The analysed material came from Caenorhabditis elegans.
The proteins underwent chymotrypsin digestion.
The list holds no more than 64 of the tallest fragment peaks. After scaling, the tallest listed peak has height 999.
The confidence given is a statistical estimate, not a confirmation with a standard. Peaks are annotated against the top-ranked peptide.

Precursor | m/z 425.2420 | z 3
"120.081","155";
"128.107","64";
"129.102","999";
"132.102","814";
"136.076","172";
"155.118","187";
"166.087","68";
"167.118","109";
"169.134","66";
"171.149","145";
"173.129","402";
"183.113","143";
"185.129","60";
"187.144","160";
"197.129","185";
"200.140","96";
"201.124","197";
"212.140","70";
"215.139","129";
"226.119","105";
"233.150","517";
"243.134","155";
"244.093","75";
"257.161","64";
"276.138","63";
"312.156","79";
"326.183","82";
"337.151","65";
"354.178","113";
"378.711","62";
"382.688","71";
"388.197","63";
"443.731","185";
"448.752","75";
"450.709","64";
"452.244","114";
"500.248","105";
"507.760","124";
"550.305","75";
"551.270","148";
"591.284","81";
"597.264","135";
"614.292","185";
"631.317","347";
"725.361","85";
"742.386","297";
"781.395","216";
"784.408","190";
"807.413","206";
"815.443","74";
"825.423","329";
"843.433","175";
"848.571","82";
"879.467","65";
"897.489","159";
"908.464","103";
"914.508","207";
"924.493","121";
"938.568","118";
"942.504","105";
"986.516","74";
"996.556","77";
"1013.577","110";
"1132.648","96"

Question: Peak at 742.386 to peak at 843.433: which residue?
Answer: Spacing 101.047 -> threonine (T), residue mass 101.048.

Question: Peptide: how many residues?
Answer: 12 amino acid residues.

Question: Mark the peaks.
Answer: 132.10 is y1; 233.15 is y2; 200.14 is b2; 257.16 is b3; 500.25 is b5; 614.29 is b6; 742.39 is b7; 843.43 is b8; 942.50 is b9; 215.14 is y2-H2O; 183.11 is b2-NH3; 120.08 is b3-H2O 2+; 354.18 is b4-NH3; 597.26 is b6-NH3; 725.36 is b7-NH3; 825.42 is b8-H2O; 924.49 is b9-H2O; 815.44 is a8; 914.51 is a9

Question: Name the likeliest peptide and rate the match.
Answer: KAGNENKTVVTL [99%]